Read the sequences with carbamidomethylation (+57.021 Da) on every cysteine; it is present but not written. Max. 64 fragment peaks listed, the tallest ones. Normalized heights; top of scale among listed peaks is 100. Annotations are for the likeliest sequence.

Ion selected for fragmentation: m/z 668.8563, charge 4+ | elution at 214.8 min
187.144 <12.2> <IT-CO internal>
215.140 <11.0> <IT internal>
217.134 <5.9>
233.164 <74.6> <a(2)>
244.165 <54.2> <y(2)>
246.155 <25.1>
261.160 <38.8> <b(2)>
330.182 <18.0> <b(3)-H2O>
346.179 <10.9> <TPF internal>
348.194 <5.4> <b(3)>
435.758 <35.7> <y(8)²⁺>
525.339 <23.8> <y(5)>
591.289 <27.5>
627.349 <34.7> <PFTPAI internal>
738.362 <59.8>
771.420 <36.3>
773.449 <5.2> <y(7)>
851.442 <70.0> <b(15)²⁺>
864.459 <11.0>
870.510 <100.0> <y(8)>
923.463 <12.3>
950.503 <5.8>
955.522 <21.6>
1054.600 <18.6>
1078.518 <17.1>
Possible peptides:
* LFSITGLDSHPELQYTPFTPAIPK	90%
PTMs: none
Chemical formula: C126H190N28O36
Error: +2.4 ppm
Explained intensity: 67%
Bonds covered: 7 of 23
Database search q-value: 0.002
Organism: Pseudomonas putida
Precursor neutral mass: 2671.396 Da

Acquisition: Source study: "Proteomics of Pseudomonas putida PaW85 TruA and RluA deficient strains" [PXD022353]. Source organism: Pseudomonas putida KT2440. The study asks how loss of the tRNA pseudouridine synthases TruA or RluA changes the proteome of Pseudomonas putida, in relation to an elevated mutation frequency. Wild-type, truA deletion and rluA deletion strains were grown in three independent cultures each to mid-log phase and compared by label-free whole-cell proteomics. Experimental condition: strain: PaW85 (KT2440 isogenic); material: whole cells; genotype: truA deletion; medium: M9 glucose + casamino acids; time: mid-log phase. Protease: trypsin. Instrument for these spectra: LTQ Orbitrap XL.